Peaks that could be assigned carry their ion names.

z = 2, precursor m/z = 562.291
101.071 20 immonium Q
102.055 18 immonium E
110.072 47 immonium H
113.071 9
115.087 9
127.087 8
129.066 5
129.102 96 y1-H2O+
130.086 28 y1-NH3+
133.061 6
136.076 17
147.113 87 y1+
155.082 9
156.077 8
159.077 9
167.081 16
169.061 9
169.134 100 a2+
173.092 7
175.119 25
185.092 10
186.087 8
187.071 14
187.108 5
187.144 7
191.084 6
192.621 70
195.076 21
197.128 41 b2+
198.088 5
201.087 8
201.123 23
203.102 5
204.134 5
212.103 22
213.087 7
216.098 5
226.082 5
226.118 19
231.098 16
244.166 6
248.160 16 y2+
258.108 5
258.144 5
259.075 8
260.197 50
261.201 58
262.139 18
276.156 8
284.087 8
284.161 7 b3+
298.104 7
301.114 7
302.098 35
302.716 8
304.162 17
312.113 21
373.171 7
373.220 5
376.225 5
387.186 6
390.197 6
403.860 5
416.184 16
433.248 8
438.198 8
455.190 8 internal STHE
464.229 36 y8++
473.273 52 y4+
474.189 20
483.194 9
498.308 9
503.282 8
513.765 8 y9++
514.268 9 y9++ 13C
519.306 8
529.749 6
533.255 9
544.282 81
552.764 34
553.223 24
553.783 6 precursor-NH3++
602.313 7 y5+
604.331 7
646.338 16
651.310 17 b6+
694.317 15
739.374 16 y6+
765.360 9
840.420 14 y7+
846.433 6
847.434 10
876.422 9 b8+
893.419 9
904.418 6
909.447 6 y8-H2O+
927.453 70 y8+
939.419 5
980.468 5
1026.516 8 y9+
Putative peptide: PVSTHEPQTK, probability 99%
Formula: C48H78N14O17
Monoisotopic mass: 1122.5669 Da
Explained intensity: 42%
Backbone bonds with an ion: 8 of 9
Protein: Shootin-1 (SHTN1, A0MZ66)
Protein positions: 584-593
Protein's organism: Homo sapiens
Neutral mass: 1122.567 Da
Stretches of unproven order: P7-Q8

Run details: The material is from Homo sapiens. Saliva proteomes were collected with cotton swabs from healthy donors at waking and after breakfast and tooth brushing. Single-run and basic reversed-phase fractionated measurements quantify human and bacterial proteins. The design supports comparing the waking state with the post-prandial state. Recorded for this sample: material: saliva; clinical group: healthy; fraction: 7. Method used for fragmentation: HCD.